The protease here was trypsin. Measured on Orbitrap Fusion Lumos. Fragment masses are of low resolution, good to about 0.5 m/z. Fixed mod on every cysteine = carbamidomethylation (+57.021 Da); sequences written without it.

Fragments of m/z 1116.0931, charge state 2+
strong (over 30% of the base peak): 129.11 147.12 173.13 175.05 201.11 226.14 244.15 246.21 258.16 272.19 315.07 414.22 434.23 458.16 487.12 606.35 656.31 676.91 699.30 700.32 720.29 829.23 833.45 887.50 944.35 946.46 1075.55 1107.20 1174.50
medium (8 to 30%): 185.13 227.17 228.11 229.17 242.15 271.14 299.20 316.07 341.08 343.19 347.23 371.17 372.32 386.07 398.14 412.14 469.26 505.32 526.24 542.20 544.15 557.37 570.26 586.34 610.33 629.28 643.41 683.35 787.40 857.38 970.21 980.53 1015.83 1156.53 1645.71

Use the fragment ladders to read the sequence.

Precursor m/z 1116.0931 at 2+ works out to 2230.172 Da neutral mass.

y series, read from the C-terminus, starting from water plus a proton (19.018):
y1 147.12: +128.10 = K/Q
y2 246.21: +99.09 = V
y3 347.23: +101.02 = T
y4 434.23: +87.00 = S
y5 505.32: +71.09 = A
y6 606.35: +101.03 = T
y7 720.29: +113.94 = N
y8 833.45: +113.16 = L/I
y9 946.46: +113.01 = L/I
y10 1075.55: +129.09 = E
y11 1174.50: +98.95 = V
y 1645.71: +471.21 = an open gap
From the last y ion to the intact peptide (MH+): 585.47 = an open gap

Start at 1.007 (a proton) and follow the b series from the N-terminus:
b2 201.11: +200.10 = a gap consistent with A + E, or L/I + S, or T + V
b3 272.19: +71.08 = A
b4 343.19: +71.00 = A
b5 458.16: +114.97 = D
b6 586.34: +128.18 = K/Q
b7 700.32: +113.98 = N
b8 829.23: +128.91 = E
b9 944.35: +115.12 = D
b11 1156.53: +212.18 = a gap consistent with D + P, or L/I + V

Given the precursor mass, the b ion at 944.35 and the y ion at 1174.50 break bonds that are 113.34 apart: L/I

Putting the steps together: <gap 200.10>AAD(K/Q)NEDLVELLNTASTV(K/Q). This is not a full sequence. Any L could be I.

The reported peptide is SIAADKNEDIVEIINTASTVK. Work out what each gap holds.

200.10 Da is SI, whose residues add up to 200.116.
The peptide's calculated mass is 2230.169 Da.

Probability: 0.99
Interpreted peaks:
b3	272.19
a3	244.15
b2	201.11
y8	833.45
y1-18	129.11
b9	944.35
y11	1174.50
y7	720.29
y10	1075.55
a2	173.13
b7	700.32
p-18^2+	1107.20
y16^2+	887.50
y9	946.46
y1	147.12
y4	434.23
b8	829.23
b5	458.16
y2	246.21
y6	606.35
y5	505.32
b4	343.19
y3	347.23
b7-17	683.35
b12^2+	643.41
y15	1645.71
y2-17	229.17
y18^2+	980.53
b6	586.34
b11	1156.53